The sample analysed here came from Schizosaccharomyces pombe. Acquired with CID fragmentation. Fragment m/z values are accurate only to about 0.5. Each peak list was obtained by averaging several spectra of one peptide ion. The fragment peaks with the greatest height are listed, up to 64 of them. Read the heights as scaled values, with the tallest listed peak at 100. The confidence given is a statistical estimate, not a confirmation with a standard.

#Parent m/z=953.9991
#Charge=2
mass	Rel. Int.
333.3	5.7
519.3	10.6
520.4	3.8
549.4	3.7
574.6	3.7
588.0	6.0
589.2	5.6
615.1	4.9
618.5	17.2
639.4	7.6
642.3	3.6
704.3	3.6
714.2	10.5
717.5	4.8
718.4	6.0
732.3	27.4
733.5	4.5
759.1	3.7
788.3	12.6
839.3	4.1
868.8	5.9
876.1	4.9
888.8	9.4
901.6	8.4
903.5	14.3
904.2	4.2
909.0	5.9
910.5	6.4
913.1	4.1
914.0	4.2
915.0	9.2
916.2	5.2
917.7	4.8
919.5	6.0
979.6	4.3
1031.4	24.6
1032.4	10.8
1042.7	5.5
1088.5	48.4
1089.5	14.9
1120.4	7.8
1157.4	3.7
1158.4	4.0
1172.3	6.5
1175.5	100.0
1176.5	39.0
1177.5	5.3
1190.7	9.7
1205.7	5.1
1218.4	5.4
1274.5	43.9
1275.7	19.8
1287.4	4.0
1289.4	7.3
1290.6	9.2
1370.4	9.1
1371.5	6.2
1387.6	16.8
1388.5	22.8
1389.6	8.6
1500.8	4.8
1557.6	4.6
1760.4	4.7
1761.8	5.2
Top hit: FDGSLLVSGGADAVVSVWK (confident)
PTMs: none
Chemical formula: C87H135N21O27
Bond coverage: 12 of 18
From protein: Probable U3 small nucleolar RNA-associated protein 13 (utp13, Q9USN3)
Residues the ladder does not order: F1-S4, G10-A11, S16-V17, W18-K19
Interpreted peaks: y2 333.3, y4 519.3, y4 isotope 520.4, b6-H2O 615.1, y5 618.5, a7 704.3, b7-H2O 714.2, y6 717.5, b7 732.3, y7 788.3, y8 903.5, y10 1031.4, y10 isotope 1032.4, y11 1088.5, y11 isotope 1089.5, y12-H2O 1157.4, y12-NH3 1158.4, y12 1175.5, y12 isotope 1176.5, b13 1190.7, y13 1274.5, y13 isotope 1275.7, b14 1289.4, y14 1387.6, b15 1388.5, b15 isotope 1389.6, y15 1500.8